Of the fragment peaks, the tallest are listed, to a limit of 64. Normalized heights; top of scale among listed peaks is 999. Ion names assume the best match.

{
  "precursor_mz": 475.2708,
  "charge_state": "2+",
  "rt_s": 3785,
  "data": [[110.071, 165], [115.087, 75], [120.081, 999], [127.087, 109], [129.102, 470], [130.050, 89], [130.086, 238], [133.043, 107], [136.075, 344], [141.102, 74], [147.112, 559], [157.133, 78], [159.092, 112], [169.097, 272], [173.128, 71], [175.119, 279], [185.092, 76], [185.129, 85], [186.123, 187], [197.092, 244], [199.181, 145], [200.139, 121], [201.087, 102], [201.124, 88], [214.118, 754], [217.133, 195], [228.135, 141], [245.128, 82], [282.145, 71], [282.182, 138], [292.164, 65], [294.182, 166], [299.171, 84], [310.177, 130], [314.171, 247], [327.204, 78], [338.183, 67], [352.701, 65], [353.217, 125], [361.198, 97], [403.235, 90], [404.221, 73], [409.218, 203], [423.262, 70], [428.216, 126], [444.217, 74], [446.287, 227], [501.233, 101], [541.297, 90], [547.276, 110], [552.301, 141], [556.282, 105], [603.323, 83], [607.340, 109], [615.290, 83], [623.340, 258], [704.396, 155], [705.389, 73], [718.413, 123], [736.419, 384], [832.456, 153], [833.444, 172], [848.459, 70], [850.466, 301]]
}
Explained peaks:
m/z 147.112: y1 +K
m/z 294.182: y2 +F
m/z 736.419: y6
m/z 850.466: y7 +N
m/z 214.118: b2 +VN
m/z 129.102: y1-H2O
m/z 130.086: y1-NH3
m/z 718.413: y6-H2O
m/z 832.456: y7-H2O
m/z 833.444: y7-NH3
m/z 197.092: b2-NH3
m/z 186.123: a2
m/z 120.081: imm(F)
Top hit: VNSLELFK
Probability correct: 90%
Also possible: VNLSELFK, 5%
Two adjacent residues could be the other way round.
PTMs: none
Molecular formula: C44H72N10O13
Theoretical neutral mass: 948.5280 Da
Precursor mass error: -1.0 ppm
Matched intensity: 43%
Bonds covered: 4 of 7
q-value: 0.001
Protein: Coiled-coil domain-containing protein 171 (Ccdc171, E9Q1U1)
Protein positions: 761-768
Observed mass: 948.527 Da

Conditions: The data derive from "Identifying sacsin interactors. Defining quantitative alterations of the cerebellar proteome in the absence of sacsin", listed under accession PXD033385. The study covers Homo sapiens and Mus musculus. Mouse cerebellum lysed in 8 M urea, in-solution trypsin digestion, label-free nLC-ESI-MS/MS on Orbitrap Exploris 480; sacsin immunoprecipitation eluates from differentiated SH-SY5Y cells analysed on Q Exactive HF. The enzyme used for digestion was trypsin. Fragmented using HCD.